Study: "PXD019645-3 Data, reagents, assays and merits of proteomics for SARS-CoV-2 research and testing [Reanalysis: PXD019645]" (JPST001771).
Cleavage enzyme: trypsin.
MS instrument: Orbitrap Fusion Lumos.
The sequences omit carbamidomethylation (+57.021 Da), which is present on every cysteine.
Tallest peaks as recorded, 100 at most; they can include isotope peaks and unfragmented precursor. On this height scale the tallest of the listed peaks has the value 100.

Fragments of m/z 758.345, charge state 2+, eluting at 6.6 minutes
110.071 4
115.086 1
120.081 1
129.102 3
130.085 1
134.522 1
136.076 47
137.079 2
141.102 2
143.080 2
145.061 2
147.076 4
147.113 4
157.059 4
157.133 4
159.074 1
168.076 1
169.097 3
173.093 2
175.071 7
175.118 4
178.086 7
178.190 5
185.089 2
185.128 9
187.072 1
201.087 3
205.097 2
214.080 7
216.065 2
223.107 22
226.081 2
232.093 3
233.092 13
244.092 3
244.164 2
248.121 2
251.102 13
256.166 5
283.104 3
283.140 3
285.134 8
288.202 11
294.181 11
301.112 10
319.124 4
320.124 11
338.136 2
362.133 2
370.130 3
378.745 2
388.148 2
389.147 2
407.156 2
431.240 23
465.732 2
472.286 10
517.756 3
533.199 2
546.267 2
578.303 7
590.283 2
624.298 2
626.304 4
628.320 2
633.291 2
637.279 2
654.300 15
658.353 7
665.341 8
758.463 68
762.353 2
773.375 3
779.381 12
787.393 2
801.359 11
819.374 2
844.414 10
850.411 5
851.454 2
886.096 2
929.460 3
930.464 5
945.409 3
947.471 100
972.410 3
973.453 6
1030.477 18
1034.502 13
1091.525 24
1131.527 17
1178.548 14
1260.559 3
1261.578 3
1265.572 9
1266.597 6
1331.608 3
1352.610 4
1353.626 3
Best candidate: YSSSGSPANSFHFK - near certain
Elemental formula: C68H94N18O22; Monoisotopic mass: 1514.6790 Da
Ions assigned: 110.071: H immonium, 120.081: F immonium, 129.102: y1-H2O, 130.085: y1-NH3, 136.076: Y immonium, 137.079: Y immonium iso1, 141.102: int(PA-CO), 145.061: int(SG), 147.076: int(SS-CO), 147.113: y1, 157.059: int(SS-H2O), 169.097: int(PA), 175.071: int(SS), 214.080: int(SSG-H2O), 223.107: a2, 232.093: int(SSG), 233.092: b2-H2O, 251.102: b2, 283.140: int(PAN), 285.134: int(FH), 294.181: y2, 319.124: int(SSSG), 320.124: b3-H2O, 338.136: b3, 407.156: b4-H2O, 431.240: y3, 465.732: y8-NH3^2, 517.756: y9^2, 546.267: y10^2, 578.303: y4, 624.298: y12-H2O^2, 633.291: y12^2, 654.300: int(PANSFH), 665.341: y5, 762.353: y6-NH3, 779.381: y6, 850.411: y7, 929.460: y8-H2O, 947.471: y8, 1034.502: y9, 1091.525: y10, 1178.548: y11, 1265.572: y12, 1352.610: y13